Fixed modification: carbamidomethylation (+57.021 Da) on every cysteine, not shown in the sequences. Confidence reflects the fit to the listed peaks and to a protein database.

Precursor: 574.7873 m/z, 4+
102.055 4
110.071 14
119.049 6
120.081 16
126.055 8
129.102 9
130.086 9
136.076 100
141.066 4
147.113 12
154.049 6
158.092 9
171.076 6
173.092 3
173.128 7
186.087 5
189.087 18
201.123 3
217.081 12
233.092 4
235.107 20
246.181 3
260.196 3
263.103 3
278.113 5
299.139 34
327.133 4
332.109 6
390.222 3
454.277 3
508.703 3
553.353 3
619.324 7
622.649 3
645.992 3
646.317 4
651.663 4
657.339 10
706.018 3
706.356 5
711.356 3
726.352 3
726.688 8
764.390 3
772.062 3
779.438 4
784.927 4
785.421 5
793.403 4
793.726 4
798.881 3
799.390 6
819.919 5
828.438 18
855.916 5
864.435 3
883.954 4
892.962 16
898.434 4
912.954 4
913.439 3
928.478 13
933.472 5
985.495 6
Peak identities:
y1 +K	147.113
y2 +I	260.196
y12²⁺	784.927
y13²⁺ +S	828.438
y14²⁺ +E	892.962
y15²⁺ +A	928.478
y15³⁺	619.324
y16²⁺ +N	985.495
y16³⁺	657.339
b2 +YY	327.133
y1-H2O	129.102
y1-NH3	130.086
y13-NH3²⁺	819.919
y14-H2O²⁺	883.954
a2	299.139
int. NA-CO	158.092
int. NA	186.087
int. ES-CO	189.087
int. ES	217.081
int. YN	278.113
Imm-E	102.055
Imm-Y	136.076
ID: YYNAESYEVERYREAIIK, 90%
Mass error: +1.3 ppm; Share of listed intensity explained: 59%; Cleavages seen: 7 of 17; Protein match: ATP-binding cassette sub-family B member 6 (ABCB6, Q9NP58); Location: 465-482; Organism: Homo sapiens; Measured neutral mass: 2295.120 Da; Order not fixed by the main ion series: Y7-I16

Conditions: The sample was prepared from Homo sapiens. Sample conditions: method: Q Exactive, LC-MS/MS. Peptides were generated by digestion with trypsin. Frag. method: HCD.